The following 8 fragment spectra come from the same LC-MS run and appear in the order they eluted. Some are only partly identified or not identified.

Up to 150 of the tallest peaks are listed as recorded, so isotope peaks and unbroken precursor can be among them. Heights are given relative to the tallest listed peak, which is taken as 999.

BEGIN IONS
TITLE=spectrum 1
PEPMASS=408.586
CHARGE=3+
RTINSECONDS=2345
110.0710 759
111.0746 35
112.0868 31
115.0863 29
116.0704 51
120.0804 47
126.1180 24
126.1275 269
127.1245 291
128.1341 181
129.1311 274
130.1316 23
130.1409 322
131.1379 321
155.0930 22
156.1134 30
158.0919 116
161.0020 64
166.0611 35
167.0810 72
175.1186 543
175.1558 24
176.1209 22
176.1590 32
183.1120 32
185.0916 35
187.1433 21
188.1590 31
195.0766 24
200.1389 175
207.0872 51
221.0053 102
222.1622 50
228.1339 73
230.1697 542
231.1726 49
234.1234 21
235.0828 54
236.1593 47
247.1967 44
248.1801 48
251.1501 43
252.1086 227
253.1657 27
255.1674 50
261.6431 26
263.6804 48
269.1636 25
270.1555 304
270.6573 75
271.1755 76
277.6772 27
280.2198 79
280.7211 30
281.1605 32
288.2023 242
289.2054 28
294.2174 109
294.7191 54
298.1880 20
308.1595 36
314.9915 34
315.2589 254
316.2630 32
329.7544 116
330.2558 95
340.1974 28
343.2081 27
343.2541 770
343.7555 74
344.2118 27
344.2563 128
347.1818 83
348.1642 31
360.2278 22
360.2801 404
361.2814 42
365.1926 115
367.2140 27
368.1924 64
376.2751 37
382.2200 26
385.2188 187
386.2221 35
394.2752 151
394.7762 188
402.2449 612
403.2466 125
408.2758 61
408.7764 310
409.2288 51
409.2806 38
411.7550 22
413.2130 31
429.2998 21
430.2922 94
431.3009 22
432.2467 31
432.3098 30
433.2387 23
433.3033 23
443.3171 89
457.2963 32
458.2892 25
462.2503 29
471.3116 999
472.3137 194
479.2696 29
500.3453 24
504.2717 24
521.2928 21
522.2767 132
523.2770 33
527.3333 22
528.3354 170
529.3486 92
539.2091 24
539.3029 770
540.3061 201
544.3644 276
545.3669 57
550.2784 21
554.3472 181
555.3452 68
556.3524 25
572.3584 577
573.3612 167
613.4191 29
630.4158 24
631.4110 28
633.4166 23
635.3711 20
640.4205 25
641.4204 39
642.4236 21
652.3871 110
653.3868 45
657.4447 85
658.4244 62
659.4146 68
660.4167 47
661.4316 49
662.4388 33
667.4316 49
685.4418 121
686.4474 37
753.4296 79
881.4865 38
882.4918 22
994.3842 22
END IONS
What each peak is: y1 = 175.12 | y2 = 288.20 | y3 = 402.24 | y4 = 539.30 | y4^2 = 270.16 | y5 = 652.39 | y6 = 753.43 | y7 = 881.49 | b1 = 343.25 | b2 = 471.31 | b3 = 572.36 | b4 = 685.44 | b5^2 = 411.76 | y1-17 = 158.09 | y2-17 = 271.18 | y3-17 = 385.22 | y4-18 = 521.29 | y4-17 = 522.28 | y4-17^2 = 261.64 | y7-18^2 = 432.25 | b3-18 = 554.35 | b4-18 = 667.43 | a1 = 315.26 | a2 = 443.32 | a3 = 544.36 | a4 = 657.44 | int(NL-28) = 200.14 | int(NL) = 228.13 | int(LH) = 251.15 | int(HN) = 252.11 | int(LHN) = 365.19 | imm H = 110.07 | imm R-17 = 112.09 | tag ion = 230.17 | reporter = 126.12 | reporter = 126.13 | reporter = 127.12 | reporter = 128.13 | reporter = 129.13 | reporter = 130.13 | reporter = 130.14 | reporter = 131.14 | imm H M+1 = 111.07 | y1 M+1 = 176.12 | tag ion M+1 = 231.17 | y4^2 M+1 = 270.66 | y2 M+1 = 289.21 | a1 M+1 = 316.26 | b1 M+1 = 344.26 | y3-17 M+1 = 386.22 | y3 M+1 = 403.25 | b2 M+1 = 472.31 | y4-17 M+1 = 523.28 | y4 M+1 = 540.31 | a3 M+1 = 545.37 | b3-18 M+1 = 555.35 | b3-18 M+2 = 556.35 | b3 M+1 = 573.36 | y5 M+1 = 653.39 | b4 M+1 = 686.45 | y7 M+1 = 882.49
Peptide call: (+229.16)-LQTLHNLR
P(correct): 99%
Mods: a TMT 6/10/11-plex tag on the N-terminus
Order not shown by the fragments: none

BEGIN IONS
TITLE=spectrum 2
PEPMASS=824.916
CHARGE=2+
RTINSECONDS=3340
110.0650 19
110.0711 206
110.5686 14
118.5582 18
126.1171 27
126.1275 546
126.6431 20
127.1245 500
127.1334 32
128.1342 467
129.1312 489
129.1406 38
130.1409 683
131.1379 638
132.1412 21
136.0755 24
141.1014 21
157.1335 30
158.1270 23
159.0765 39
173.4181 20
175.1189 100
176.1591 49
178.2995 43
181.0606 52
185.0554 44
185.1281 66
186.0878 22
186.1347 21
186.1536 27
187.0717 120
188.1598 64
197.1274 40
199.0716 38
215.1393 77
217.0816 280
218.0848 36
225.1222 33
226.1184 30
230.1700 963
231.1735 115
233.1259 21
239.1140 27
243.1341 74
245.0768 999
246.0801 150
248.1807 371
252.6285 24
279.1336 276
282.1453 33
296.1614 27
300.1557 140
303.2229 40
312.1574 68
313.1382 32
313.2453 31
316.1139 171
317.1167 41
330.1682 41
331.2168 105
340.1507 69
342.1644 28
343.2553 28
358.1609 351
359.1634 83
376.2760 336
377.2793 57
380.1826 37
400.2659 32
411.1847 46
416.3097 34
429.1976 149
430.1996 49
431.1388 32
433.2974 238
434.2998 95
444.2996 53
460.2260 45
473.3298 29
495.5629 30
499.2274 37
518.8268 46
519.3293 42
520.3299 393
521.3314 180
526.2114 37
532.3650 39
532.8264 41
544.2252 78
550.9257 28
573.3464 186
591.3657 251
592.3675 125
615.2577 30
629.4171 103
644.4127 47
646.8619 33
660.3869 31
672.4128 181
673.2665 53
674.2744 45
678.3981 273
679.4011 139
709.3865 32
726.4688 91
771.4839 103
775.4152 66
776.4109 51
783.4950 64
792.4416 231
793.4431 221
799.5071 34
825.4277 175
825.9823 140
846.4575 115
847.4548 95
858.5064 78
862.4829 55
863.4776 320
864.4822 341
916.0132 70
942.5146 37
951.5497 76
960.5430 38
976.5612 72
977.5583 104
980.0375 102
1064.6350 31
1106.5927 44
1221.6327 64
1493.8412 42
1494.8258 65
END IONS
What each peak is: y1 = 376.28 | y2 = 433.30 | y3 = 520.33 | y4 = 591.37 | y5 = 678.40 | y6 = 792.44 | y7 = 863.48 | y8 = 976.56 | b2 = 245.08 | b3 = 358.16 | b4 = 429.20 | b5 = 544.23 | b6 = 673.27 | y5-18 = 660.39 | y6-17 = 775.42 | y7-17 = 846.46 | b3-18 = 340.15 | b4-18 = 411.18 | b5-18 = 526.21 | a2 = 217.08 | a3 = 330.17 | int(LA-28) = 157.13 | int(SA) = 159.08 | int(LA) = 185.13 | int(AN) = 186.09 | int(AD) = 187.07 | int(EL-28) = 215.14 | int(EL-18) = 225.12 | int(EL) = 243.13 | int(LAD) = 300.16 | int(ADE) = 316.11 | tag ion = 230.17 | reporter = 126.12 | reporter = 126.13 | reporter = 127.12 | reporter = 127.13 | reporter = 128.13 | reporter = 129.13 | reporter = 129.14 | reporter = 130.14 | reporter = 131.14 | reporter M+1 = 132.14 | a2 M+1 = 218.08 | tag ion M+1 = 231.17 | b2 M+1 = 246.08 | int(ADE) M+1 = 317.12 | b3 M+1 = 359.16 | y1 M+1 = 377.28 | b4 M+1 = 430.20 | y2 M+1 = 434.30 | y3 M+1 = 521.33 | y4 M+1 = 592.37 | b6 M+1 = 674.27 | y5 M+1 = 679.40 | y6 M+1 = 793.44 | y7-17 M+1 = 847.45 | y7 M+1 = 864.48
Peptide call: DELADEIANSASGK(+229.16)
P(correct): 99%
Mods: a TMT 6/10/11-plex tag on K14
Source protein: Myosin-10 (Myh10, Q61879)
Order not shown by the fragments: D1-E2

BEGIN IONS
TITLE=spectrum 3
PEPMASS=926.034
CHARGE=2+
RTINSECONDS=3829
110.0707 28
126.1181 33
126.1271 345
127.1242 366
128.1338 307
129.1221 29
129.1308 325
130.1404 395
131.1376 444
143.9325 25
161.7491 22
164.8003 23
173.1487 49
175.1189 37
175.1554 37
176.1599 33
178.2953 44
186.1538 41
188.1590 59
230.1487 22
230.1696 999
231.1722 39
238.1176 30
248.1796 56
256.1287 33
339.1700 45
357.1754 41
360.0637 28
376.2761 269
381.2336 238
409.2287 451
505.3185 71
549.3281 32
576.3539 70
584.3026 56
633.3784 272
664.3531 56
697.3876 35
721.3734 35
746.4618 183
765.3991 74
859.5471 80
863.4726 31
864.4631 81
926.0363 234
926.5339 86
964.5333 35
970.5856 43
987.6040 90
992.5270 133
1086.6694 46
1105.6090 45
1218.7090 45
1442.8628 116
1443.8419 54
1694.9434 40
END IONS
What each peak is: none
Peptide call: unidentified

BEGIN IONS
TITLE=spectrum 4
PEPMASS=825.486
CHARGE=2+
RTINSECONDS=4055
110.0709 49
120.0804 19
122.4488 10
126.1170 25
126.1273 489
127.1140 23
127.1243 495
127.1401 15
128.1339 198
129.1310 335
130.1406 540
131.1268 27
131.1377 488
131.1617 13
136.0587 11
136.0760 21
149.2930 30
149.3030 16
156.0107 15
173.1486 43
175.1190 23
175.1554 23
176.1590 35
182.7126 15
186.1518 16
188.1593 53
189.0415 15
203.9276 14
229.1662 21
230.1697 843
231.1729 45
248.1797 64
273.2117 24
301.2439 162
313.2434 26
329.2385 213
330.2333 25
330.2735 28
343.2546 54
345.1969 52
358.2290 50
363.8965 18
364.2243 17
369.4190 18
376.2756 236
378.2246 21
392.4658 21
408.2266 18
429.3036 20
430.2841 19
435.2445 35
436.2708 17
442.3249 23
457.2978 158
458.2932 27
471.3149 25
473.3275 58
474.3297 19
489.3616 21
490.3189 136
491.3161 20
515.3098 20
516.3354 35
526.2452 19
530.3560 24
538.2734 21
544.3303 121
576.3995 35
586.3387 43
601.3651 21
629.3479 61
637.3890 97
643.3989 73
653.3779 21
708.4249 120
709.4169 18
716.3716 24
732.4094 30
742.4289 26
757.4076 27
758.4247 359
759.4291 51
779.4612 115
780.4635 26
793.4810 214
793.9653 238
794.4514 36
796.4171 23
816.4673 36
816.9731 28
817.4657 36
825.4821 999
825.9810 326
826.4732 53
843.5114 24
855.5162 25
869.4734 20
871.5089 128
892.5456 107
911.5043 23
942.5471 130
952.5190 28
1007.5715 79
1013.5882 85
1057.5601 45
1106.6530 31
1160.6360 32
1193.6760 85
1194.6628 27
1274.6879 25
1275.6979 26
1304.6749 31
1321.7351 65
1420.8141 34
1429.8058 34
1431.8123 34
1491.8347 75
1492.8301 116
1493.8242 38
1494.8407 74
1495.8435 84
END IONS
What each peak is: y1 = 376.28 | y2 = 490.32 | y3 = 637.39 | y4 = 708.42 | y5 = 779.46 | y6 = 892.55 | y7 = 1007.57 | y9 = 1193.68 | y10 = 1321.74 | b1 = 329.24 | b2 = 457.30 | b3 = 544.33 | b4 = 643.40 | b5 = 758.42 | b6 = 871.51 | b7 = 942.55 | b8 = 1013.59 | b10 = 1274.69 | a1 = 301.24 | a2 = 429.30 | a3 = 516.34 | a6 = 843.51 | p^2 = 825.48 | imm F = 120.08 | tag ion = 230.17 | reporter = 126.12 | reporter = 126.13 | reporter = 127.12 | reporter = 128.13 | reporter = 129.13 | reporter = 130.14 | reporter = 131.14 | tag ion M+1 = 231.17 | b5 M+1 = 759.43 | y5 M+1 = 780.46 | p^2 M+1 = 825.98 | b10 M+1 = 1275.70
Peptide call: (+229.16)-VQSVDIAAFNK(+229.16)
P(correct): 99%
Mods: a TMT 6/10/11-plex tag on the N-terminus and a TMT 6/10/11-plex tag on K11
Order not shown by the fragments: none

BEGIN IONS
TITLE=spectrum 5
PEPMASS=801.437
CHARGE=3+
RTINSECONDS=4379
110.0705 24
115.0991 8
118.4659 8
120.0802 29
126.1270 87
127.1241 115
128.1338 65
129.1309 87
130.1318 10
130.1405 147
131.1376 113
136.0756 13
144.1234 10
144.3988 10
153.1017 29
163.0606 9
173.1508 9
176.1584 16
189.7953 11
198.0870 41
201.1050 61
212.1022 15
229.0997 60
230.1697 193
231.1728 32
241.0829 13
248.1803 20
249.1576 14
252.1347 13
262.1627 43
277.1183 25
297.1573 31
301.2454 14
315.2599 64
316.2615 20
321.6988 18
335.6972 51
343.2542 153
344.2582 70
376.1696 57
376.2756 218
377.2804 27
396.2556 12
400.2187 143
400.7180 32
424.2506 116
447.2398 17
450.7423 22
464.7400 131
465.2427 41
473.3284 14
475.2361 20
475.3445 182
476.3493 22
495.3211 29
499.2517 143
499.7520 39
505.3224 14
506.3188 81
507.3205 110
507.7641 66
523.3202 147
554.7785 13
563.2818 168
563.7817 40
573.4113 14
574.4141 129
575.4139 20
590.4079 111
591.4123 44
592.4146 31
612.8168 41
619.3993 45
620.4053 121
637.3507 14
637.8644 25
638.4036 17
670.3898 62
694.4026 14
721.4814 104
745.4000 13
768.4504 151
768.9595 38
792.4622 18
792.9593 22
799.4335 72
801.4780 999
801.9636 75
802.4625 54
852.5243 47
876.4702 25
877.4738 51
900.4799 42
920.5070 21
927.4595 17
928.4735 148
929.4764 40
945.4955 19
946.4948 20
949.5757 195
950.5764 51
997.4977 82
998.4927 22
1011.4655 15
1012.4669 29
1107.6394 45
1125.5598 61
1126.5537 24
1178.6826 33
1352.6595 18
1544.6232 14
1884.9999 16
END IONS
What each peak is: y1 = 376.28 | y2 = 475.34 | y3 = 574.41 | y4 = 721.48 | y5 = 852.52 | y6 = 949.58 | y8 = 1107.64 | y9 = 1178.68 | b2 = 424.25 | b3 = 523.32 | b3^2 = 262.16 | b4 = 670.39 | b4^2 = 335.70 | b5 = 799.43 | b5^2 = 400.22 | b6 = 928.47 | b6^2 = 464.74 | b7 = 997.50 | b7^2 = 499.25 | b8 = 1125.56 | b8^2 = 563.28 | b9^2 = 612.82 | y11-18^2 = 694.40 | a2 = 396.26 | a3 = 495.32 | a6 = 900.48 | int(S(-18.01)Q) = 198.09 | int(PM-28) = 201.11 | int(PM) = 229.10 | int(FE) = 277.12 | int(S(-18.01)QV) = 297.16 | int(PMF) = 376.17 | int(PMFV) = 475.24 | imm H = 110.07 | imm F = 120.08 | tag ion = 230.17 | reporter = 126.13 | reporter = 127.12 | reporter = 128.13 | reporter = 129.13 | reporter = 130.13 | reporter = 130.14 | reporter = 131.14 | tag ion M+1 = 231.17 | y1 M+1 = 377.28 | b5^2 M+1 = 400.72 | b6^2 M+1 = 465.24 | y2 M+1 = 476.35 | b7^2 M+1 = 499.75 | b8^2 M+1 = 563.78 | y3 M+1 = 575.41 | b6 M+1 = 929.48 | y6 M+1 = 950.58 | b7 M+1 = 998.49 | b8 M+1 = 1126.55
Peptide call: (+229.16)-GHVFEES(-18.01)QVAGTPMFVVK(+229.16)
P(correct): 90%
Mods: a TMT 6/10/11-plex tag on the N-terminus, dehydration on S7 and a TMT 6/10/11-plex tag on K18
Order not shown by the fragments: G1-H2, G11-T12

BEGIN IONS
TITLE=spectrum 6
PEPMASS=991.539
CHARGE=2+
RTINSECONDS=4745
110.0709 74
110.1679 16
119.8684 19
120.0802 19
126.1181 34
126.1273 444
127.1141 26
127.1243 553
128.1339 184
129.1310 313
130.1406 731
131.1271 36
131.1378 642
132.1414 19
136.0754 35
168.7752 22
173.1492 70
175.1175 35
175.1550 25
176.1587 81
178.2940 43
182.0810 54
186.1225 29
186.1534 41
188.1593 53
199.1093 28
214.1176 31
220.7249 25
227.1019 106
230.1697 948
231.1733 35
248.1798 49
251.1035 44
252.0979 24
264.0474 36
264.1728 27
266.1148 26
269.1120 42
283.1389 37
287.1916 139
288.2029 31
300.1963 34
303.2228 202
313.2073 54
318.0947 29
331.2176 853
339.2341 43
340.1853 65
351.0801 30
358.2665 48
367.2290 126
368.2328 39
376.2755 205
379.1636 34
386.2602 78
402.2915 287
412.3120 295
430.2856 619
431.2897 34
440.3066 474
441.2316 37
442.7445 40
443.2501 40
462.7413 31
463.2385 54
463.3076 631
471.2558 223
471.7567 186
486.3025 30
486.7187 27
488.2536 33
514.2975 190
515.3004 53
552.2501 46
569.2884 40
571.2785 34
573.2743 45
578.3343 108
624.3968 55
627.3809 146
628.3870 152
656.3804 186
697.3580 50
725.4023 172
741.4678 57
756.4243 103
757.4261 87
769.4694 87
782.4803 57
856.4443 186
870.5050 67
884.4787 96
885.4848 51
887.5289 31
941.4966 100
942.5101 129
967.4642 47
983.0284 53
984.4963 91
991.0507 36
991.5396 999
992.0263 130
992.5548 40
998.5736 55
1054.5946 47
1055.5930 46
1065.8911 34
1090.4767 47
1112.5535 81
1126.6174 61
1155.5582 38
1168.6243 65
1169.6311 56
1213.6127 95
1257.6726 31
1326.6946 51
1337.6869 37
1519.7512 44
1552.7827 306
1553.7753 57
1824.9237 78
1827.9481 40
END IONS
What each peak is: y1 = 376.28 | y2 = 463.31 | y3 = 578.33 | y4 = 725.40 | y5 = 856.44 | y6 = 984.50 | y7 = 1112.55 | y8 = 1213.61 | y9 = 1326.69 | y11 = 1552.78 | b1 = 331.22 | b2 = 430.29 | b4 = 656.38 | b5 = 769.47 | b6 = 870.51 | b7 = 998.57 | b8 = 1126.62 | b9 = 1257.67 | b11 = 1519.75 | y1-18 = 358.27 | y6-17 = 967.46 | a1 = 303.22 | a2 = 402.29 | a4 = 628.39 | a5 = 741.47 | p-17^2 = 983.03 | p^2 = 991.54 | int(PE-28) = 199.11 | int(PE) = 227.10 | int(PEL) = 340.19 | int(PELT) = 441.23 | int(LTQQ) = 471.26 | int(PELTQ) = 569.29 | imm F = 120.08 | tag ion = 230.17 | reporter = 126.12 | reporter = 126.13 | reporter = 127.12 | reporter = 128.13 | reporter = 129.13 | reporter = 130.14 | reporter = 131.14 | reporter M+1 = 132.14 | tag ion M+1 = 231.17 | b2 M+1 = 431.29 | y11 M+1 = 1553.78
Peptide call: (+229.16)-TVPELTQQMFDSK(+229.16)
P(correct): 99%
Mods: a TMT 6/10/11-plex tag on the N-terminus and a TMT 6/10/11-plex tag on K13
Order not shown by the fragments: P3-E4

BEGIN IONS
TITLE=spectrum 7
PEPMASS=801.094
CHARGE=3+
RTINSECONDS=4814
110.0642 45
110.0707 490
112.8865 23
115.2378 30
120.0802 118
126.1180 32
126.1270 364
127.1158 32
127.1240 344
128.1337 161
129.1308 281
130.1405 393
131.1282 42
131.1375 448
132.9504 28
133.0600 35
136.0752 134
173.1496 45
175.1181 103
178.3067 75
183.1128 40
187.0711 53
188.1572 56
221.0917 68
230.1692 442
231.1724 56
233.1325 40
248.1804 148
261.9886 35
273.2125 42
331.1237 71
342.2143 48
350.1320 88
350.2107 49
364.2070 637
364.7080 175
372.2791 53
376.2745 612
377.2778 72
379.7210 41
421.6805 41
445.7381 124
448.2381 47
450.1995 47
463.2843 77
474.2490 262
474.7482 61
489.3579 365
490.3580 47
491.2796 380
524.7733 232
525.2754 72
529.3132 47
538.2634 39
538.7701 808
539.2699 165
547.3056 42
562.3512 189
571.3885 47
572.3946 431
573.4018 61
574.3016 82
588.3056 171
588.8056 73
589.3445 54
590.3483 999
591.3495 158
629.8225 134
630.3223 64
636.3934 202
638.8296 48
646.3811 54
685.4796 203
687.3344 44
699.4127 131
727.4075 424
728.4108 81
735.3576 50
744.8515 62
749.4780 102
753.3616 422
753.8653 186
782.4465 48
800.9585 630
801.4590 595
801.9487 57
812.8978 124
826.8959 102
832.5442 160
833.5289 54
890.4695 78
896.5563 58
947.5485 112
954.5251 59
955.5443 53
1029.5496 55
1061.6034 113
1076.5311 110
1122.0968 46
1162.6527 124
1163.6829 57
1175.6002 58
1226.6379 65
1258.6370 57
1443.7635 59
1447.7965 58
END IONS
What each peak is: y1 = 376.27 | y2 = 489.36 | y3 = 636.39 | y4 = 749.48 | b3 = 491.28 | b4 = 590.35 | b5 = 727.41 | b5^2 = 364.21 | b6 = 890.47 | b6^2 = 445.74 | b7^2 = 474.25 | b8 = 1076.53 | b8^2 = 538.77 | b9 = 1175.60 | b9^2 = 588.31 | b10^2 = 638.83 | b12^2 = 753.36 | b13^2 = 826.90 | y3-64 = 572.39 | y4-64 = 685.48 | y5-64 = 832.54 | y11-64 = 1447.80 | b10-18 = 1258.64 | b10-18^2 = 629.82 | b11-17^2 = 687.33 | b12-17^2 = 744.85 | a3 = 463.28 | a4 = 562.35 | a5 = 699.41 | int(GE) = 187.07 | int(YG) = 221.09 | int(TND) = 331.12 | int(YGE) = 350.13 | imm H = 110.07 | imm F = 120.08 | imm Y = 136.08 | tag ion = 230.17 | reporter = 126.12 | reporter = 126.13 | reporter = 127.12 | reporter = 128.13 | reporter = 129.13 | reporter = 130.14 | reporter = 131.14 | tag ion M+1 = 231.17 | b5^2 M+1 = 364.71 | y1 M+1 = 377.28 | b7^2 M+1 = 474.75 | y2 M+1 = 490.36 | b8^2 M+1 = 539.27 | y3-64 M+1 = 573.40 | b9^2 M+1 = 588.81 | b4 M+1 = 591.35 | b10-18^2 M+1 = 630.32 | b5 M+1 = 728.41 | b12^2 M+1 = 753.87
Peptide call: (+229.16)-GGFVHYGEVTNDFIM(+15.99)LK(+229.16)
P(correct): 99%
Mods: a TMT 6/10/11-plex tag on the N-terminus, oxidation on M15 and a TMT 6/10/11-plex tag on K17
Order not shown by the fragments: G1-F3, N11-D12

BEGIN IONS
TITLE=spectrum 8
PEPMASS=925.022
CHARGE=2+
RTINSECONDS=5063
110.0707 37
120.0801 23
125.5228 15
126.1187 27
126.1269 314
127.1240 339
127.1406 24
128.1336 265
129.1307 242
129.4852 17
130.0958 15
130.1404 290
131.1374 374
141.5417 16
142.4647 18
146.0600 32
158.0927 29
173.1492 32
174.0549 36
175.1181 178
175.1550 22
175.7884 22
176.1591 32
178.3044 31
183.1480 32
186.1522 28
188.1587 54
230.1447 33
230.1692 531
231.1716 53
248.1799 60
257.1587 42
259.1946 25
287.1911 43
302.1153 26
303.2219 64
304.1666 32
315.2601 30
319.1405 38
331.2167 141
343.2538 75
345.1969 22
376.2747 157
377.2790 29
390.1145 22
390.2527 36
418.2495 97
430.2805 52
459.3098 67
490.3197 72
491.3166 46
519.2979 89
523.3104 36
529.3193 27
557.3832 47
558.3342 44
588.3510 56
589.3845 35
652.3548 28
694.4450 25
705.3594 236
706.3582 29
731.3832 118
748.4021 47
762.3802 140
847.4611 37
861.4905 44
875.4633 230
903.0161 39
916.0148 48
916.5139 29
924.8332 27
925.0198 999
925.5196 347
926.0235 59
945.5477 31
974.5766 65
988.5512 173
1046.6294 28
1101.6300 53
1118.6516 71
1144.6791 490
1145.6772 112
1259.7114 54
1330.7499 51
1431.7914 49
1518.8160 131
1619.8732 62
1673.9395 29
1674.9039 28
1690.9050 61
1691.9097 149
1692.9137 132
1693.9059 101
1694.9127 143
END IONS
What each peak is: y1 = 175.12 | y4 = 430.28 | y5 = 558.33 | y6 = 748.40 | y7 = 861.49 | y8 = 974.58 | y10 = 1144.68 | y11 = 1259.71 | y12 = 1330.75 | y13 = 1431.79 | y14 = 1518.82 | b1 = 331.22 | b2 = 418.25 | b3 = 519.30 | b5 = 705.36 | b6 = 762.38 | b7 = 875.46 | b8 = 988.55 | b9 = 1101.63 | b14 = 1674.90 | y1-17 = 158.09 | y2-17 = 257.16 | y6-17 = 731.38 | a1 = 303.22 | a2 = 390.25 | p-18^2 = 916.01 | p^2 = 925.02 | int(LW(+3.99)) = 304.17 | int(W(+3.99)Q) = 319.14 | tag ion = 230.17 | reporter = 126.12 | reporter = 126.13 | reporter = 127.12 | reporter = 128.13 | reporter = 129.13 | reporter = 130.14 | reporter = 131.14 | tag ion M+1 = 231.17 | b5 M+1 = 706.36 | p-18^2 M+1 = 916.51 | p^2 M+1 = 925.52 | p^2 M+2 = 926.02 | y10 M+1 = 1145.68
Peptide call: (+229.16)-TSTADGLLLW(+3.99)QGVVR
P(correct): 90%
Mods: a TMT 6/10/11-plex tag on the N-terminus and oxidation to kynurenine on W10
Source protein: Basement membrane-specific heparan sulfate proteoglycan core protein (Hspg2, Q05793)
Order not shown by the fragments: G12-V14

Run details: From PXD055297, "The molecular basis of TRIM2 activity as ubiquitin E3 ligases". Species listed for the study: Homo sapiens and Mus musculus. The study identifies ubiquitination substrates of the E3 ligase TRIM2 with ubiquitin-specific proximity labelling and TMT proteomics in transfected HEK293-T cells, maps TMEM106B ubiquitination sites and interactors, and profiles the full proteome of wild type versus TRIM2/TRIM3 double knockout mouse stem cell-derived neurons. Conditions of this sample: method: TMT isobaric labelling, high pH reversed-phase fractionation, nanoLC-MS/MS DDA; fraction: fraction 3. The protease used was trypsin. The method of fragmentation was HCD.